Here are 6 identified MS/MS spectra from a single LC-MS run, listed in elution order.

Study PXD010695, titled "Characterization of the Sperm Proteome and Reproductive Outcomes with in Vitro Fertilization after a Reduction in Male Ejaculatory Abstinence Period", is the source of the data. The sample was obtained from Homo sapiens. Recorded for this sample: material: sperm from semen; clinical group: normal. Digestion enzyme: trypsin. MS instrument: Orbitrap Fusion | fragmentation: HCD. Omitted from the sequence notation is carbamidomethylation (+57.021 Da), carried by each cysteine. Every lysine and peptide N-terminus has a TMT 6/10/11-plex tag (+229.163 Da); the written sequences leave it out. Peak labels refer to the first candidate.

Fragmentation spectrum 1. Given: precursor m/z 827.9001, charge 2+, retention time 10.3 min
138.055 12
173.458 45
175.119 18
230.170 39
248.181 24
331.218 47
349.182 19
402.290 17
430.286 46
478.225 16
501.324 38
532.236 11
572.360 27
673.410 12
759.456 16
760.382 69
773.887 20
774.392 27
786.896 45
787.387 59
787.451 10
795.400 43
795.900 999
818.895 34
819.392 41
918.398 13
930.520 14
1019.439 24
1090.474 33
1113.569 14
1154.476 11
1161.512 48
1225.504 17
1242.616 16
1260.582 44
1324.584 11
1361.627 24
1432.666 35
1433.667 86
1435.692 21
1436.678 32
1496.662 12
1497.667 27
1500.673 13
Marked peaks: 175.119 y1+, 230.170 whole tag, 331.218 b1+, 349.182 y3+, 402.290 a2+, 430.286 b2+, 478.225 y4+, 501.324 b3+, 572.360 b4+, 673.410 b5+, 759.456 a6+, 787.451 b6+, 795.900 precursor-CH4SO++, 818.895 precursor-H2O++, 819.392 precursor-NH3++, 1019.439 y9-CH4SO+, 1090.474 y10-CH4SO+, 1113.569 b9-CH4SO+, 1154.476 y10+, 1161.512 y11-CH4SO+, 1225.504 y11+, 1242.616 b10-CH4SO+, 1260.582 y12-CH4SO+, 1324.584 y12+
Putative peptide: TVAATNM[+15.9949]NEESSR [99%]
Modified residues: oxidation on M7
Matched intensity: 72%

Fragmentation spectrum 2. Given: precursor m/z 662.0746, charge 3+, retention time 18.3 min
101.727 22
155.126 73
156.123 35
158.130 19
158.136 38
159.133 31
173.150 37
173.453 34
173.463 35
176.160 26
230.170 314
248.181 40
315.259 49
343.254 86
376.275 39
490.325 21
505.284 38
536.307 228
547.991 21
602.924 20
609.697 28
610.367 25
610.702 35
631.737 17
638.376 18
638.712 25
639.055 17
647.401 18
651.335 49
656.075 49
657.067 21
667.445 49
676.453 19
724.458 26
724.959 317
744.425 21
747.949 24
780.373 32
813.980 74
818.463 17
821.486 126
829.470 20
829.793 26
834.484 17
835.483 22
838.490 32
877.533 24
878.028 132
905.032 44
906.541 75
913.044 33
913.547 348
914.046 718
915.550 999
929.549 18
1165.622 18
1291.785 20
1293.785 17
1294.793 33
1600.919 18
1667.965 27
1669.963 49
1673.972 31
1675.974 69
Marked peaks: 230.170 whole tag, 315.259 a1+, 343.254 b1+, 376.275 y1+, 490.325 b2+, 536.307 y2+, 547.991 y7+++, 602.924 b4++, 651.335 y3+, 656.075 precursor-H2O+++, 667.445 b5++, 724.959 b6++, 747.949 y6++, 780.373 y4+, 821.486 y7++
Putative peptide: IFKKEDCK [99%]
Modified residues: only the fixed ones
Matched intensity: 28%
From protein: Beta-microseminoprotein (MSMB, P08118)
Protein's organism: Homo sapiens

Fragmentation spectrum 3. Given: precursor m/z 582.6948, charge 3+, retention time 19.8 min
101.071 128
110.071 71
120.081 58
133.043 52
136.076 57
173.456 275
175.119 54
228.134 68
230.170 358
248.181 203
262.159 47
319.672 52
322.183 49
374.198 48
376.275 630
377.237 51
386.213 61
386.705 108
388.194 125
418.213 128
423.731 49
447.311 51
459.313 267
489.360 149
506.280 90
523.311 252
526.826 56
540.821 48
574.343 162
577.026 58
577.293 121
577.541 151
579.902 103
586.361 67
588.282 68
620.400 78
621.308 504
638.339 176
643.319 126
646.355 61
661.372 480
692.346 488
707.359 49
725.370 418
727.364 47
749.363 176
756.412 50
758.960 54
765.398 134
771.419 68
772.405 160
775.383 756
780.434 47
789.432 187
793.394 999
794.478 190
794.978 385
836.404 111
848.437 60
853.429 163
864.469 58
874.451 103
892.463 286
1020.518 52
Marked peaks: 101.071 imm(Q), 230.170 whole tag, 376.275 y1+, 447.311 y2+, 577.026 precursor-NH3+++, 579.902 y6++, 586.361 b6++, 588.282 b3+
Putative peptide: NEDKLLQAK [90%]
Modified residues: only the fixed ones
Matched intensity: 14%
From protein: 3-ketodihydrosphingosine reductase (KDSR, Q06136)
Protein's organism: Homo sapiens
Likely co-fragmented peptide: FEDATVQSDM[+15.9949]K/3 at m/z 582.30, with 506.280 b2+, 523.311 y2+, 621.308 b3+, 638.339 y3+, 692.346 b4+, 725.370 y4+, 793.394 b5+, 853.429 y5+, 892.463 b6+, 1020.518 b7+

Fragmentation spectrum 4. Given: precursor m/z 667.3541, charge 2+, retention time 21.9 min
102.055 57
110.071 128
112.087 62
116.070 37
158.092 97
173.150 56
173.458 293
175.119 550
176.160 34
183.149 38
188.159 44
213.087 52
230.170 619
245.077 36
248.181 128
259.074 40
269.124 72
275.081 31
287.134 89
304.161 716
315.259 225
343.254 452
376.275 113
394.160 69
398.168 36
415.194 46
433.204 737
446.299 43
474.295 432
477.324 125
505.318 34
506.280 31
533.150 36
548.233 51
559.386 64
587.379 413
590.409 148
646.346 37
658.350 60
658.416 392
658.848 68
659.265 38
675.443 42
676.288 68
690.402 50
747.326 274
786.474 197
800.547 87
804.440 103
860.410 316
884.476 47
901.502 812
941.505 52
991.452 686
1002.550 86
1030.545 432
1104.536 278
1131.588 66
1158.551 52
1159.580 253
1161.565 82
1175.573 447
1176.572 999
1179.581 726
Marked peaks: 102.055 imm(E), 112.087 imm(R-NH3), 158.092 y1-NH3+, 175.119 y1+, 230.170 whole tag, 245.077 DE internal, 287.134 y2-NH3+, 304.161 y2+, 315.259 a1+, 343.254 b1+, 415.194 y3-H2O+, 433.204 y3+, 446.299 a2+, 474.295 b2+, 548.233 y4+, 559.386 a3+, 587.379 b3+, 658.350 precursor-H2O++, 658.416 b4+, 658.848 precursor-H2O++ iso1, 659.265 y5-NH3+, 676.288 y5+, 747.326 y6+, 786.474 b5+, 860.410 y7+, 884.476 b6-NH3+, 901.502 b6+, 991.452 y8+, 1002.550 a7+, 1030.545 b7+, 1131.588 a8+, 1159.580 b8+
Putative peptide: LMLAQDEER [99%]
Modified residues: only the fixed ones
Matched intensity: 65%
From protein: Exportin-T (XPOT, O43592)
Protein's organism: Homo sapiens

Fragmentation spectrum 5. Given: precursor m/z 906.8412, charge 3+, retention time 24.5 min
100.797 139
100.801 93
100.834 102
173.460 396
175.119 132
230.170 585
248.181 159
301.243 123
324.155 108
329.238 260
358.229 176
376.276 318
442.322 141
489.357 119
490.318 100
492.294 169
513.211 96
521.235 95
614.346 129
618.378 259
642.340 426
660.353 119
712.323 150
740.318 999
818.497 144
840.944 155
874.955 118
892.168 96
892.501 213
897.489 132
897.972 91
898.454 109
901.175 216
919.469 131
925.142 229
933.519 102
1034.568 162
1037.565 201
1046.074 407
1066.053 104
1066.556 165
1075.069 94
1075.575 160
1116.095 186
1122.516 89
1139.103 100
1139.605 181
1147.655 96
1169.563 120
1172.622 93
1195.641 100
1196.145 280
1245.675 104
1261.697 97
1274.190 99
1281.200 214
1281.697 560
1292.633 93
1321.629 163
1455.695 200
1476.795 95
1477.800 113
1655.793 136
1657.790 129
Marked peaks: 230.170 whole tag, 301.243 a1+, 329.238 b1+, 376.276 y1+, 442.322 b2+, 489.357 y2+, 901.175 precursor-NH3+++, 1037.565 y16-H2O++, 1066.053 b17++, 1066.556 y17-NH3++, 1075.069 y17++, 1075.575 y17++ iso1, 1139.103 y18++, 1139.605 y18++ iso1, 1195.641 y19++, 1476.795 y11+, 1477.800 y11+ iso1
Putative peptide: VIQGVCLSRPETTETTEVIK [90%]
Modified residues: only the fixed ones
Matched intensity: 26%
From protein: Dynein axonemal heavy chain 7 (DNAH7, Q8WXX0)
Protein's organism: Homo sapiens

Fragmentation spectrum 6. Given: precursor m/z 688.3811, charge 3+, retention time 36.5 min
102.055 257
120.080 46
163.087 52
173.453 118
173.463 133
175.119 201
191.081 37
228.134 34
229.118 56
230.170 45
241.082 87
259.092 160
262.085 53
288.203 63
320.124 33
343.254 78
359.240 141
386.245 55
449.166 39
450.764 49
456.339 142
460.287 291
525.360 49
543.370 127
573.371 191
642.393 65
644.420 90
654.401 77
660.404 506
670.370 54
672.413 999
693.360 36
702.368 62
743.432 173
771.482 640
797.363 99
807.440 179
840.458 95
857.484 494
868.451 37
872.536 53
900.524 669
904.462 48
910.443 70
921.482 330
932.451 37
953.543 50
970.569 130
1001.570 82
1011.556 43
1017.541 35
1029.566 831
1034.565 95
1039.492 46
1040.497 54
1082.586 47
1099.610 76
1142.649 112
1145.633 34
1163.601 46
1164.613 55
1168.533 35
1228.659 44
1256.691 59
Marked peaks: 102.055 imm(E), 175.119 y1+, 228.134 LN internal, 229.118 EV internal, 230.170 whole tag, 241.082 EE-H2O internal, 259.092 EE internal, 262.085 NM[+15.9949] internal, 288.203 y2+, 343.254 b1+, 359.240 y3+, 456.339 b2+, 460.287 y4+, 525.360 b3-H2O+, 543.370 b3+, 573.371 y5+, 642.393 y6-H2O+, 644.420 a4+, 654.401 b4-H2O+, 660.404 y6+, 672.413 b4+, 771.482 b5+, 807.440 y7+, 857.484 y8-CH4SO+, 900.524 b6+, 904.462 y8-NH3+, 921.482 y8+, 970.569 y9-CH4SO+, 1001.570 a7+, 1011.556 b7-H2O+, 1017.541 y9-NH3+, 1029.566 b7+, 1034.565 y9+, 1099.610 y10-CH4SO+, 1142.649 b8+, 1163.601 y10+, 1164.613 y10+ iso1, 1228.659 y11-CH4SO+, 1256.691 b9+
Putative peptide: LLSEVEELNM[+15.9949]SLTALR [99%]
Modified residues: oxidation on M10
Matched intensity: 83%
From protein: Tektin-4 (TEKT4, Q8WW24)
Protein's organism: Homo sapiens